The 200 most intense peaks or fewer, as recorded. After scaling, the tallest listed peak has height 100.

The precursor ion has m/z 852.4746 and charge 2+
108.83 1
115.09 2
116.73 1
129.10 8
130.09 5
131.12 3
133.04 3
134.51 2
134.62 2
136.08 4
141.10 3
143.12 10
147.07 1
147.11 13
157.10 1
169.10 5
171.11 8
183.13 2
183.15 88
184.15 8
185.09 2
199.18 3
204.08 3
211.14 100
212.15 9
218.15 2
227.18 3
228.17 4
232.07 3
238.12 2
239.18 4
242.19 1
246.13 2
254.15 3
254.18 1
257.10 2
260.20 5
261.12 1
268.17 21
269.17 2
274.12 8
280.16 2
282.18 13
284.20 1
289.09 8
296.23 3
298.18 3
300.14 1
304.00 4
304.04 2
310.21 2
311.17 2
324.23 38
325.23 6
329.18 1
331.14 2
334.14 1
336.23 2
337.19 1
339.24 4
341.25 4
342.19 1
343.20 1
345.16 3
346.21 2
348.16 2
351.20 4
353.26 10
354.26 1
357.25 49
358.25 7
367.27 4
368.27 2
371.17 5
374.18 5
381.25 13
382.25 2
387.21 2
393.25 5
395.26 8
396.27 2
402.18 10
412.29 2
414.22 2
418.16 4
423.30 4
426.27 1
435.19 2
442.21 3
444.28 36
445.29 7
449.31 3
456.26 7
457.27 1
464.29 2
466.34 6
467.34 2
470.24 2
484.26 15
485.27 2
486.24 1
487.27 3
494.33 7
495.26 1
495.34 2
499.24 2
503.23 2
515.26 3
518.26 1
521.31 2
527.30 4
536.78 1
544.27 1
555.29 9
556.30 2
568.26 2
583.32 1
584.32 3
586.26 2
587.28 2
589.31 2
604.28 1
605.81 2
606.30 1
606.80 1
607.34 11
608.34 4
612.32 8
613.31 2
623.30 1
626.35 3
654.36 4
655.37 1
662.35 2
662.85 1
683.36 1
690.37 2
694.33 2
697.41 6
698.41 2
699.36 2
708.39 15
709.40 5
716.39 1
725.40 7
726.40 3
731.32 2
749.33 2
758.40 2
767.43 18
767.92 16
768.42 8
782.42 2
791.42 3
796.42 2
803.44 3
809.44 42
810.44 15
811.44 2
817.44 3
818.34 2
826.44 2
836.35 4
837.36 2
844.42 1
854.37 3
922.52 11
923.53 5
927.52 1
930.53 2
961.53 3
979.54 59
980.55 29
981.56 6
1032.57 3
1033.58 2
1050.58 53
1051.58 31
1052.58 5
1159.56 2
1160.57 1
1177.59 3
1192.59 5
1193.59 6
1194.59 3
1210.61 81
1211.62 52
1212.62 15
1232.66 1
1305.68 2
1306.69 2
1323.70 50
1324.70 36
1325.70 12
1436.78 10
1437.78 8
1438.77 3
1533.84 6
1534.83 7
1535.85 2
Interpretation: VAPLLC[Carbamidomethyl]AGITTYSPLK 99%
Modifications: carbamidomethylation on C6
Formula: C78H130N18O22S
Precursor mass error: +1.1 ppm
Intensity explained: 82%
Bonds covered: 14 of 15
Source protein: GroES-like protein (HCBAA847_0027, A0AAI8QFU9)
Protein positions: 170-185
Measured neutral mass: 1702.935 Da
Stretches of unproven order: V1-A2
Peak labels: 147.11 (y1 +K); 260.20 (y2 +L); 357.25 (y3 +P); 444.28 (y4 +S); 607.34 (y5 +Y); 708.39 (y6 +T); 809.44 (y7 +T); 922.52 (y8 +I); 979.54 (y9 +G); 1050.58 (y10 +A); 1210.61 (y11 +C[Carbamidomethyl]); 605.81 (y11++); 1323.70 (y12 +L); 662.35 (y12++); 1436.78 (y13 +L); 1533.84 (y14 +P); 767.43 (y14++); 171.11 (b2 +VA); 268.17 (b3 +P); 381.25 (b4 +L); 494.33 (b5 +L); 654.36 (b6 +C[Carbamidomethyl]); 725.40 (b7 +A); 782.42 (b8 +G); 129.10 (y1-H2O); 130.09 (y1-NH3); 242.19 (y2-H2O); 339.24 (y3-H2O); 426.27 (y4-H2O); 961.53 (y9-H2O); 1032.57 (y10-H2O); 1192.59 (y11-H2O); 1193.59 (y11-NH3); 1305.68 (y12-H2O); 143.12 (a2); 353.26 (a4); 466.34 (a5); 697.41 (a7); 141.10 (int. AP-CO); 157.10 (int. SP-CO); 169.10 (int. AP); 183.15 (int. PL-CO); 185.09 (int. SP); 199.18 (int. LL-CO); 204.08 (int. C[Carbamidomethyl]A-CO); 211.14 (int. PL); 227.18 (int. LL); 232.07 (int. C[Carbamidomethyl]A); 246.13 (int. LC[Carbamidomethyl]-CO); 274.12 (int. LC[Carbamidomethyl]); 280.16 (int. SPL-H2O); 282.18 (int. APL); 298.18 (int. SPL); 324.23 (int. PLL); 343.20 (int. AGIT); 345.16 (int. LC[Carbamidomethyl]A); 348.16 (int. YSP); 387.21 (int. LLC[Carbamidomethyl]); 402.18 (int. LC[Carbamidomethyl]AG); 484.26 (int. PLLC[Carbamidomethyl]); 555.29 (int. PLLC[Carbamidomethyl]A); 612.32 (int. PLLC[Carbamidomethyl]AG); 133.04 (imm(C(cam))); 136.08 (imm(Y)); 184.15 (int. PL-CO iso1); 212.15 (int. PL iso1); 269.17 (b3 iso1); 325.23 (int. PLL iso1); 354.26 (a4 iso1); 358.25 (y3 iso1); 382.25 (b4 iso1); 445.29 (y4 iso1); 467.34 (a5 iso1); 495.34 (b5 iso1); 556.30 (int. PLLC[Carbamidomethyl]A iso1); 608.34 (y5 iso1); 698.41 (a7 iso1); 709.40 (y6 iso1); 726.40 (b7 iso1); 810.44 (y7 iso1); 811.44 (y7 iso2); 923.53 (y8 iso1); 980.55 (y9 iso1); 981.56 (y9 iso2); 1033.58 (y10-H2O iso1); 1051.58 (y10 iso1); 1052.58 (y10 iso2); 1194.59 (y11-NH3 iso1); 1211.62 (y11 iso1); 1212.62 (y11 iso2); 1306.69 (y12-H2O iso1); 1324.70 (y12 iso1); 1325.70 (y12 iso2); 1437.78 (y13 iso1); 1438.77 (y13 iso2); 1534.83 (y14 iso1)

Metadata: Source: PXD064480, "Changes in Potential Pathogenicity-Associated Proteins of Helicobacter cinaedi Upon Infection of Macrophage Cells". Sample species: Helicobacter cinaedi CCUG 18818 = ATCC BAA-847. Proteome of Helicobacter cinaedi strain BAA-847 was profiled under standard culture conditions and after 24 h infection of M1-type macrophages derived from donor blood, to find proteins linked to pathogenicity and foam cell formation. The sample: strain: ATCC BAA-847. The digesting enzyme was trypsin. Acquisition instrument: Q Exactive HF.